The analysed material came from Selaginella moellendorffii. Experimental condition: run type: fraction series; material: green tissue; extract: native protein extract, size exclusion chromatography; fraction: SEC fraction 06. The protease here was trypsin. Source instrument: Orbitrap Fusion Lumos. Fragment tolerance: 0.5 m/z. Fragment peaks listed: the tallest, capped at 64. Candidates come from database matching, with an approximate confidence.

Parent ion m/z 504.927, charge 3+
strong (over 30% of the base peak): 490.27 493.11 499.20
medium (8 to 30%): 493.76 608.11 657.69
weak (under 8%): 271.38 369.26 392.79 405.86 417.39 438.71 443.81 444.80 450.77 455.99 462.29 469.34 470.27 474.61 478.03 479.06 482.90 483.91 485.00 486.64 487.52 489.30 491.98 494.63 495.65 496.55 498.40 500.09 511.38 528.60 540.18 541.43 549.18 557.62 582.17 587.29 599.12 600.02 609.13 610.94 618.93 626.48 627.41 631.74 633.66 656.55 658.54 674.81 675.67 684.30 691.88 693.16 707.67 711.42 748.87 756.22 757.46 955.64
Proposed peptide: QAVTEAEKDAHVSK
Match confidence: secure
Modifications: none; Theoretical neutral mass: 1511.7580 Da; Matched intensity: 42%; Backbone bonds with an ion: 4 of 13; Observed mass: 1511.759 Da; Order not shown by the fragments: Q1-A2, T4-E5, A6-A10, H11-K14
Annotation: y4 = 470.27; y9^2 = 493.11; y11^2 = 608.11; y12^2 = 657.69; precursor-H2O^3 = 499.20